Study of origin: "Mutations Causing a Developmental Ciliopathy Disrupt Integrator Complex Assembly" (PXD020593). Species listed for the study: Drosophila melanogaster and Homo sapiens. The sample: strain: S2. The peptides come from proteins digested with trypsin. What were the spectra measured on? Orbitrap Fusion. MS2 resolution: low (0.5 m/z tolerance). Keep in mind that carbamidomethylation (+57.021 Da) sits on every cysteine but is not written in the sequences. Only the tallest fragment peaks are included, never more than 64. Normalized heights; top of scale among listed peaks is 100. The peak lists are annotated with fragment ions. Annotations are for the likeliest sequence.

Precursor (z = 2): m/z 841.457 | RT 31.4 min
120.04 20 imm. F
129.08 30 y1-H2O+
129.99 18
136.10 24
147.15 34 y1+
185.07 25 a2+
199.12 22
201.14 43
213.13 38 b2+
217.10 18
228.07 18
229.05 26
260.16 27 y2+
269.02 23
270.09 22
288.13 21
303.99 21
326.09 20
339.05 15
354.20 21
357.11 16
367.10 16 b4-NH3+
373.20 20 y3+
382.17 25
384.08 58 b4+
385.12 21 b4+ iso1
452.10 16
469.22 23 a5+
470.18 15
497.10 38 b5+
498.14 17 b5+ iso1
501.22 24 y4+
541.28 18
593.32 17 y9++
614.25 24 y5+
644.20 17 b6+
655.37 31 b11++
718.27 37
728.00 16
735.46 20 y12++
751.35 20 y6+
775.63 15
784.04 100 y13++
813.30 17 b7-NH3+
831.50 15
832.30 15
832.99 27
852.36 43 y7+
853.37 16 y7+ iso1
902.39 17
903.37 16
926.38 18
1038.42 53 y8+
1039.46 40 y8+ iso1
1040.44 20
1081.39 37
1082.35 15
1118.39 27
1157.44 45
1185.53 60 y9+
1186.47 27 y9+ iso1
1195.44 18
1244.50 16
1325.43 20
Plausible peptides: {"DPGNIFWTHLQLLK": "99%"}
Mods: none; Explained intensity: 53%; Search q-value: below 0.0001; From protein: DNA-binding protein Ets97D (Ets97D, Q04688); Position in protein: 253-266; Species: Drosophila melanogaster; Order not shown by the fragments: G3-N4